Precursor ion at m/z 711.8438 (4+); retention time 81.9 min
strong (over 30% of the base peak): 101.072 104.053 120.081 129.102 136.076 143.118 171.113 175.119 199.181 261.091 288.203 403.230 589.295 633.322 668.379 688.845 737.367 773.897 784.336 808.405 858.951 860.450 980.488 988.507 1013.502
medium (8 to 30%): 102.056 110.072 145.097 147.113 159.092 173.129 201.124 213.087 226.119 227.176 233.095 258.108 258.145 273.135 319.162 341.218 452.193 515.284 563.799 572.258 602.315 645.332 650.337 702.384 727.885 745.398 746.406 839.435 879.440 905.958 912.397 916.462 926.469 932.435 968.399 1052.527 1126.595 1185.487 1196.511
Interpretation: NWRDPDQTDGLGLSYLSSHIAN(deam)VER, 99%
Mods: deamidation on N22
Molecular formula: C122H186N36O43
Precursor error: -0.5 ppm
Share of listed intensity explained: 43%
Taxon: Homo sapiens
Measured neutral mass: 2843.346 Da
Order not shown by the fragments: N1-D4, P5-D6, G12-L13, A21-N22, V23-E24
Explained peaks:
101.072 → Q immonium
102.056 → E immonium
110.072 → H immonium
136.076 → Y immonium
159.092 → W immonium
175.119 → y(1)
258.145 → int GLS
273.135 → a(2)
341.218 → int GLGL
403.230 → y(3)
563.799 → y(10)^2+
572.258 → b(4)
589.295 → y(5)
645.332 → y(11)^2+
688.845 → y(12)^2+
702.384 → y(6)
773.897 → y(14)^2+
784.336 → b(6)
839.435 → y(7)
858.951 → y(16)^2+
912.397 → b(7)
916.462 → y(17)^2+
926.469 → y(8)
1013.502 → y(9)
1126.595 → y(10)
1185.487 → b(10)

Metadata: The specimen is from Homo sapiens. Experimental condition: material: kidney tissue; method: LC-MS/MS, Q Exactive HF. Protease used: trypsin. Fragment ions were generated by HCD.